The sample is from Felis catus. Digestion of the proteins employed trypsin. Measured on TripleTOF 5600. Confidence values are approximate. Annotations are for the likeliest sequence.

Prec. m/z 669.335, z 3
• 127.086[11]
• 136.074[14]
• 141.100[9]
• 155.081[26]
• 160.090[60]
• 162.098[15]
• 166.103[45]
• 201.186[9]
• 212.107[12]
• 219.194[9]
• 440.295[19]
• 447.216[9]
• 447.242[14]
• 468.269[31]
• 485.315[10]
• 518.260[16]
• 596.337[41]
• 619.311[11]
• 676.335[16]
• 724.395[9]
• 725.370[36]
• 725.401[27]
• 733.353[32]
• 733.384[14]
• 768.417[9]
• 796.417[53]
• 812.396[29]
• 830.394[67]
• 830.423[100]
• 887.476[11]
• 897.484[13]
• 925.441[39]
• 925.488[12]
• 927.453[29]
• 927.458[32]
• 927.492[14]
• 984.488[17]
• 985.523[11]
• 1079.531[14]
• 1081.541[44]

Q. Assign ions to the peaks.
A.
int PG-CO: 127.086
imm(Y): 136.074
int PG: 155.081
b1: 468.269
y5: 518.260
b2: 596.337
y6: 619.311
y7: 676.335
b3: 725.370
y8: 733.353
a4: 768.417
b4: 796.417
y9-H2O: 812.396
y9: 830.423
b5: 925.441
y10: 927.458
y11: 984.488
b7: 1079.531
y12: 1081.541

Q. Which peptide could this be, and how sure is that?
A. (itraq8)-YQEAEPGPPGGTAGSQR
Confidence in the match: high, 99%
Next best: n/a

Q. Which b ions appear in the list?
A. b1, b2, b3, b4, b5 and b7.

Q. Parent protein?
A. ARVCF delta catenin family member (ARVCF, A0ABI7ZDX4), residues 591 to 607.

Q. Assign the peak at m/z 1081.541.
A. m/z: 1081.541 | Ion: y12 | Description: the last 12 residues (PGPPGGTAGSQR), charge 1+